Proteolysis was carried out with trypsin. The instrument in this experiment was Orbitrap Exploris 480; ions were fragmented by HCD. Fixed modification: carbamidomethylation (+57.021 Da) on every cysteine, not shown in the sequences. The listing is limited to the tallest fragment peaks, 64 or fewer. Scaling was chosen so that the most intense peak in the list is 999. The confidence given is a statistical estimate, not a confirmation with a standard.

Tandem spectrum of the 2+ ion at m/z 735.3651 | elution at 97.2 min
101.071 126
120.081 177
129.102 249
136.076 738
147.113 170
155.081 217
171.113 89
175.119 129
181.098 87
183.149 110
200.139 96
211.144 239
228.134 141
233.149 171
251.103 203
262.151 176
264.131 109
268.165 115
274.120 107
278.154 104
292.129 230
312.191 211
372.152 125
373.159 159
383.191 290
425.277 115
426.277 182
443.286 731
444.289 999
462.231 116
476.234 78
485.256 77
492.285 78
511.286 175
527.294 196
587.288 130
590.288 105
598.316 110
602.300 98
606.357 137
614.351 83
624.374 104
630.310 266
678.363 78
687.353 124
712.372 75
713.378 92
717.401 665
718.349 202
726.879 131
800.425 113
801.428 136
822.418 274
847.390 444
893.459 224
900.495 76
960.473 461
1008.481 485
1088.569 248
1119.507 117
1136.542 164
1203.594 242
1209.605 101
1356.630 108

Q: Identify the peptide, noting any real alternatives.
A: LGYQDAGSWTLMK
Est. probability: 90%
Close rivals: none found

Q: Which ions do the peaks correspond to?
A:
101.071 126 immonium Q
120.081 177 unassigned
129.102 249 y1-H2O
136.076 738 immonium Y
147.113 170 y1
155.081 217 unassigned
171.113 89 b2
175.119 129 unassigned
181.098 87 unassigned
183.149 110 unassigned
200.139 96 unassigned
211.144 239 unassigned
228.134 141 unassigned
233.149 171 unassigned
251.103 203 unassigned
262.151 176 unassigned
264.131 109 unassigned
268.165 115 unassigned
274.120 107 unassigned
278.154 104 y2
292.129 230 unassigned
312.191 211 unassigned
372.152 125 int. QDAG
373.159 159 unassigned
383.191 290 unassigned
425.277 115 unassigned
426.277 182 unassigned
443.286 731 unassigned
444.289 999 unassigned
462.231 116 b4
476.234 78 unassigned
485.256 77 unassigned
492.285 78 y4
511.286 175 unassigned
527.294 196 unassigned
587.288 130 unassigned
590.288 105 unassigned
598.316 110 unassigned
602.300 98 unassigned
606.357 137 unassigned
614.351 83 unassigned
624.374 104 unassigned
630.310 266 unassigned
678.363 78 y5
687.353 124 unassigned
712.372 75 unassigned
713.378 92 unassigned
717.401 665 unassigned
718.349 202 unassigned
726.879 131 unassigned
800.425 113 unassigned
801.428 136 unassigned
822.418 274 y7
847.390 444 unassigned
893.459 224 y8
900.495 76 unassigned
960.473 461 unassigned
1008.481 485 y9
1088.569 248 unassigned
1119.507 117 y10-NH3
1136.542 164 y10
1203.594 242 unassigned
1209.605 101 unassigned
1356.630 108 y12

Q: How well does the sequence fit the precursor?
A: The mass error is +9.2 ppm, as the calculated m/z is 735.3583.